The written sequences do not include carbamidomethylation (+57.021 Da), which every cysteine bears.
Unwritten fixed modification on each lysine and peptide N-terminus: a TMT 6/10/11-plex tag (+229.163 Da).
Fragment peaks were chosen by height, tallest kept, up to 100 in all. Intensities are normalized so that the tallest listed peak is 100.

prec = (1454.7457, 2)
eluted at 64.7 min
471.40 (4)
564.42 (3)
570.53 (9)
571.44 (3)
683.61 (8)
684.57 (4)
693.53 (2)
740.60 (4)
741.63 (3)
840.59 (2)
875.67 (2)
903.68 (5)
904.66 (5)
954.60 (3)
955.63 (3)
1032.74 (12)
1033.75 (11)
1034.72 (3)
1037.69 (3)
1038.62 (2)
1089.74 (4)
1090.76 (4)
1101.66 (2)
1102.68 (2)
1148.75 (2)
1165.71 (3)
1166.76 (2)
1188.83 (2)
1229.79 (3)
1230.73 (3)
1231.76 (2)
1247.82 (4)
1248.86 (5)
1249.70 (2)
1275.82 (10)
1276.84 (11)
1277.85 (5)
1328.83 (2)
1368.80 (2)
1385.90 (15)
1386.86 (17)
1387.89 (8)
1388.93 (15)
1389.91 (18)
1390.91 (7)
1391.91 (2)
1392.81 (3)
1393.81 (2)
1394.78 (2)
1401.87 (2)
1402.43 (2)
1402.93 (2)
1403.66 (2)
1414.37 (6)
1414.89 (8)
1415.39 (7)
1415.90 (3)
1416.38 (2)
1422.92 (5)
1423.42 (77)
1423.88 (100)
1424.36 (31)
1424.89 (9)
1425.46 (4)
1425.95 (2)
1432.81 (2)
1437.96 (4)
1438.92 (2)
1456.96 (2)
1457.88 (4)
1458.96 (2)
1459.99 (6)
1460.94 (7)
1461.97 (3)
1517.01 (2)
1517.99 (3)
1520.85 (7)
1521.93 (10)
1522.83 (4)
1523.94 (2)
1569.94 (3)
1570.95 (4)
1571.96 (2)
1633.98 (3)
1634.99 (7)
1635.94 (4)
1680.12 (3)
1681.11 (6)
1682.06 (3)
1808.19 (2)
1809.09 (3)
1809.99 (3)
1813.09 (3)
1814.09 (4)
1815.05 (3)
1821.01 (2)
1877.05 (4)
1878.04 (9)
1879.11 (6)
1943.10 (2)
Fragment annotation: 1388.93 -> b11; 1032.74 -> b8; 1275.82 -> b10; 570.53 -> b4; 683.61 -> b5; 1520.85 -> y11; 1459.99 -> b12; 903.68 -> b7; 1877.05 -> y14; 684.57 -> b5 isotope; 1247.82 -> a10; 740.60 -> b6; 1089.74 -> b9; 471.40 -> b3; 564.42 -> y3; 1229.79 -> y8; 1633.98 -> y12; 571.44 -> b4 isotope; 954.60 -> y6; 1680.12 -> b14; 1392.81 -> y9; 875.67 -> a7; 1517.01 -> b13; 1393.81 -> y9 isotope; 1808.19 -> b15; 1101.66 -> y7; 693.53 -> y4; 840.59 -> y5; 1102.68 -> y7 isotope
Sequences that fit:
#1 GALVLGYEGWLAGYQM[+15.9949]NFETSK 90%
Formula: C128[13C]8H204N28[15N]2O38S | Protein match: Non-selective voltage-gated ion channel VDAC1 (Vdac1, Q60932) | Location: 153-174 | Species: Mus musculus | Precursor neutral mass: 2907.477 Da | Residues whose order the peaks leave open: G1-L3, T20-K22

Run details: The sample is from Mus musculus. Sample details: material: cerebral cortex; time: adult; extract: N-glycopeptides (HILIC and multi-lectin enrichment, PNGase F deglycosylated); fraction: 14. Protease used: trypsin. Instrument: Orbitrap Fusion Lumos, CID. Fragments were measured at unit resolution, so match them within 0.5 m/z.